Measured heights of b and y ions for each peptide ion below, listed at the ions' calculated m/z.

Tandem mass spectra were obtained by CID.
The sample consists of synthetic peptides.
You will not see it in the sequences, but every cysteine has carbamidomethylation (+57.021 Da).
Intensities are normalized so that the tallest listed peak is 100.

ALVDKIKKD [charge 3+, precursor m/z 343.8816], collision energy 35
- 134.04 | 1 <y1>
- 185.13 | 8 <b2>
- 195.62 | 1 <y3 2+>
- 252.16 | 1 <y4 2+>
- 262.14 | 1 <y2>
- 264.16 | 1 <b5 2+>
- 284.20 | 1 <b3>
- 316.21 | 5 <y5 2+>
- 320.71 | 3 <b6 2+>
- 373.72 | 6 <y6 2+>
- 384.75 | 1 <b7 2+>
- 390.23 | 1 <y3>
- 399.22 | 1 <b4>
- 423.26 | 100 <y7 2+>
- 448.80 | 1 <b8 2+>
- 479.80 | 9 <y8 2+>
- 503.32 | 1 <y4>
- 527.32 | 1 <b5>
- 631.41 | 1 <y5>
- 640.40 | 1 <b6>
- 746.44 | 1 <y6>
- 768.50 | 1 <b7>

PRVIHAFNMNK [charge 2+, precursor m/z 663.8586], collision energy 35
- 254.16 | 14 <b2>
- 261.16 | 21 <y2>
- 302.19 | 4 <b5 2+>
- 327.16 | 2 <y5 2+>
- 337.71 | 6 <b6 2+>
- 353.23 | 7 <b3>
- 362.68 | 1 <y6 2+>
- 392.20 | 14 <y3>
- 411.24 | 9 <b7 2+>
- 431.21 | 2 <y7 2+>
- 466.31 | 45 <b4>
- 468.26 | 54 <b8 2+>
- 487.75 | 4 <y8 2+>
- 506.24 | 26 <y4>
- 533.78 | 35 <b9 2+>
- 537.28 | 4 <y9 2+>
- 590.81 | 100 <b10 2+>
- 603.37 | 81 <b5>
- 615.33 | 12 <y10 2+>
- 653.31 | 27 <y5>
- 674.41 | 46 <b6>
- 724.34 | 40 <y6>
- 821.48 | 59 <b7>
- 861.40 | 31 <y7>
- 935.52 | 40 <b8>
- 974.49 | 9 <y8>
- 1066.56 | 42 <b9>
- 1073.56 | 13 <y9>
- 1180.60 | 23 <b10>
- 1229.66 | 1 <y10>

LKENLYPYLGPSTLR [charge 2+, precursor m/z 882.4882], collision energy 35
- 288.20 | 1 <y2>
- 371.23 | 2 <b3>
- 372.22 | 1 <y7 2+>
- 389.25 | 1 <y3>
- 476.28 | 1 <y4>
- 485.27 | 3 <b4>
- 502.28 | 1 <y9 2+>
- 511.27 | 1 <b8 2+>
- 567.81 | 1 <b9 2+>
- 573.34 | 4 <y5>
- 596.32 | 1 <b10 2+>
- 598.36 | 8 <b5>
- 630.36 | 20 <y6>
- 640.36 | 1 <y11 2+>
- 688.37 | 1 <b12 2+>
- 697.38 | 1 <y12 2+>
- 738.89 | 1 <b13 2+>
- 743.44 | 8 <y7>
- 761.42 | 39 <b6>
- 795.43 | 1 <b14 2+>
- 858.47 | 2 <b7>
- 906.50 | 3 <y8>
- 1003.56 | 100 <y9>
- 1021.54 | 3 <b8>
- 1134.62 | 10 <b9>
- 1166.62 | 36 <y10>
- 1191.64 | 2 <b10>
- 1279.70 | 5 <y11>
- 1288.69 | 1 <b11>
- 1375.73 | 1 <b12>
- 1393.75 | 5 <y12>
- 1476.77 | 1 <b13>
- 1522.79 | 8 <y13>
- 1589.86 | 2 <b14>
- 1650.89 | 1 <y14>

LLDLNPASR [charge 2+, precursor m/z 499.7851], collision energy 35
- 175.12 | 1 <y1>
- 227.18 | 23 <b2>
- 262.15 | 3 <y2>
- 329.19 | 1 <y6 2+>
- 333.19 | 1 <y3>
- 342.20 | 20 <b3>
- 386.70 | 1 <y7 2+>
- 430.24 | 44 <y4>
- 443.24 | 5 <y8 2+>
- 455.29 | 11 <b4>
- 544.28 | 30 <y5>
- 569.33 | 19 <b5>
- 657.37 | 16 <y6>
- 666.38 | 1 <b6>
- 737.42 | 1 <b7>
- 772.39 | 100 <y7>
- 824.45 | 1 <b8>
- 885.48 | 4 <y8>

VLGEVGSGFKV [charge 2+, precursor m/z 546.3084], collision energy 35
- 213.16 | 21 <b2>
- 246.18 | 9 <y2>
- 269.16 | 1 <y5 2+>
- 270.18 | 3 <b3>
- 347.20 | 1 <y7 2+>
- 393.25 | 2 <y3>
- 399.22 | 16 <b4>
- 440.23 | 4 <y9 2+>
- 450.27 | 4 <y4>
- 487.77 | 36 <b10 2+>
- 496.77 | 11 <y10 2+>
- 498.29 | 16 <b5>
- 537.30 | 24 <y5>
- 555.31 | 1 <b6>
- 594.32 | 29 <y6>
- 642.35 | 2 <b7>
- 693.39 | 21 <y7>
- 699.37 | 1 <b8>
- 822.44 | 3 <y8>
- 846.44 | 24 <b9>
- 879.46 | 100 <y9>
- 974.53 | 8 <b10>
- 992.54 | 5 <y10>

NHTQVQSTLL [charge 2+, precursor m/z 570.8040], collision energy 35
- 245.19 | 7 <y2>
- 252.11 | 1 <b2>
- 346.23 | 2 <y3>
- 353.16 | 1 <b3>
- 354.67 | 1 <b6 2+>
- 398.19 | 1 <b7 2+>
- 433.27 | 7 <y4>
- 448.71 | 16 <b8 2+>
- 481.22 | 2 <b4>
- 505.26 | 100 <b9 2+>
- 561.32 | 6 <y5>
- 580.28 | 6 <b5>
- 660.39 | 1 <y6>
- 708.34 | 13 <b6>
- 788.45 | 1 <y7>
- 795.37 | 4 <b7>
- 889.50 | 1 <y8>
- 896.42 | 20 <b8>
- 1009.51 | 4 <b9>

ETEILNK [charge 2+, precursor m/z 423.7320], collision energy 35
- 147.11 | 5 <y1>
- 231.10 | 2 <b2>
- 244.17 | 6 <y4 2+>
- 261.16 | 46 <y2>
- 308.69 | 3 <y5 2+>
- 359.21 | 2 <y6 2+>
- 360.14 | 1 <b3>
- 374.24 | 100 <y3>
- 473.22 | 1 <b4>
- 487.32 | 24 <y4>
- 586.31 | 1 <b5>
- 616.37 | 5 <y5>
- 700.35 | 1 <b6>
- 717.41 | 1 <y6>

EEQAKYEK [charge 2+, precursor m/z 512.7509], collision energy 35
- 147.11 | 12 <y1>
- 259.09 | 12 <b2>
- 276.16 | 88 <y2>
- 284.16 | 2 <y4 2+>
- 319.68 | 7 <y5 2+>
- 375.18 | 32 <b6 2+>
- 383.71 | 34 <y6 2+>
- 387.15 | 20 <b3>
- 439.22 | 100 <y3>
- 448.23 | 22 <y7 2+>
- 458.19 | 24 <b4>
- 567.31 | 48 <y4>
- 586.28 | 8 <b5>
- 638.35 | 80 <y5>
- 749.35 | 77 <b6>
- 766.41 | 8 <y6>
- 878.39 | 55 <b7>
- 895.45 | 27 <y7>

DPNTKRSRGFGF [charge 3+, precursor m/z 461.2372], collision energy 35
- 166.09 | 17 <y1>
- 213.09 | 13 <b2>
- 223.11 | 6 <y2>
- 292.15 | 1 <y5 2+>
- 327.13 | 2 <b3>
- 335.67 | 1 <y6 2+>
- 356.69 | 2 <b6 2+>
- 370.18 | 4 <y3>
- 400.21 | 6 <b7 2+>
- 413.72 | 6 <y7 2+>
- 427.20 | 4 <y4>
- 428.18 | 3 <b4>
- 477.77 | 14 <y8 2+>
- 506.77 | 3 <b9 2+>
- 528.29 | 46 <y9 2+>
- 556.27 | 100 <b5>
- 580.30 | 9 <b10 2+>
- 583.30 | 6 <y5>
- 585.31 | 100 <y10 2+>
- 608.81 | 36 <b11 2+>
- 633.84 | 34 <y11 2+>
- 670.33 | 30 <y6>
- 712.37 | 1 <b6>
- 799.41 | 2 <b7>

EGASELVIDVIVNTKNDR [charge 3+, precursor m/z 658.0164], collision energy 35
- 187.07 | 1 <b2>
- 258.11 | 1 <b3>
- 290.15 | 1 <y2>
- 317.17 | 1 <y5 2+>
- 345.14 | 1 <b4>
- 374.19 | 5 <y6 2+>
- 404.19 | 1 <y3>
- 423.73 | 4 <y7 2+>
- 474.18 | 1 <b5>
- 480.27 | 4 <y8 2+>
- 529.80 | 5 <y9 2+>
- 532.28 | 1 <y4>
- 587.27 | 15 <b6>
- 587.31 | 15 <y10 2+>
- 633.33 | 1 <y5>
- 643.86 | 72 <y11 2+>
- 686.34 | 1 <b7>
- 693.39 | 82 <y12 2+>
- 747.37 | 1 <y6>
- 749.93 | 100 <y13 2+>
- 784.93 | 1 <b15 2+>
- 799.42 | 1 <b8>
- 814.45 | 22 <y14 2+>
- 846.44 | 1 <y7>
- 857.97 | 11 <y15 2+>
- 893.49 | 3 <y16 2+>
- 914.45 | 1 <b9>
- 922.00 | 2 <y17 2+>
- 959.53 | 1 <y8>
- 1013.51 | 1 <b10>
- 1058.60 | 1 <y9>
- 1173.62 | 1 <y10>
- 1225.67 | 1 <b12>
- 1339.71 | 1 <b13>

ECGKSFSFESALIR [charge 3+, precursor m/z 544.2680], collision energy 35
- 175.12 | 6 <y1>
- 201.15 | 1 <y3 2+>
- 236.67 | 1 <y4 2+>
- 238.10 | 1 <b4 2+>
- 280.18 | 8 <y5 2+>
- 281.62 | 1 <b5 2+>
- 288.20 | 25 <y2>
- 290.08 | 2 <b2>
- 344.70 | 4 <y6 2+>
- 347.10 | 1 <b3>
- 355.15 | 3 <b6 2+>
- 398.67 | 1 <b7 2+>
- 401.29 | 53 <y3>
- 418.24 | 13 <y7 2+>
- 461.75 | 7 <y8 2+>
- 472.20 | 36 <b8 2+>
- 472.32 | 36 <y4>
- 475.20 | 1 <b4>
- 535.29 | 5 <y9 2+>
- 536.72 | 5 <b9 2+>
- 559.36 | 100 <y5>
- 562.23 | 12 <b5>
- 578.80 | 2 <y10 2+>
- 580.24 | 4 <b10 2+>
- 615.76 | 2 <b11 2+>
- 642.85 | 1 <y11 2+>
- 671.36 | 29 <y12 2+>
- 672.30 | 7 <b12 2+>
- 688.40 | 34 <y6>
- 709.30 | 2 <b6>
- 728.84 | 1 <b13 2+>
- 751.38 | 2 <y13 2+>
- 796.33 | 2 <b7>
- 835.47 | 6 <y7>
- 922.50 | 2 <y8>
- 943.40 | 1 <b8>
- 1069.57 | 1 <y9>
- 1072.44 | 1 <b9>

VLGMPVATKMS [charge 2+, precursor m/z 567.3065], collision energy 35
- 213.16 | 8 <b2>
- 237.09 | 3 <y2>
- 270.18 | 21 <b3>
- 365.19 | 7 <y3>
- 367.20 | 6 <y7 2+>
- 401.22 | 18 <b4>
- 432.72 | 1 <y8 2+>
- 449.26 | 2 <b9 2+>
- 461.23 | 2 <y9 2+>
- 466.23 | 4 <y4>
- 498.27 | 2 <b5>
- 514.79 | 21 <b10 2+>
- 517.77 | 4 <y10 2+>
- 537.27 | 7 <y5>
- 597.34 | 4 <b6>
- 636.34 | 2 <y6>
- 668.38 | 2 <b7>
- 733.39 | 100 <y7>
- 769.43 | 5 <b8>
- 864.43 | 2 <y8>
- 897.52 | 8 <b9>
- 921.45 | 29 <y9>
- 1028.56 | 2 <b10>
- 1034.54 | 1 <y10>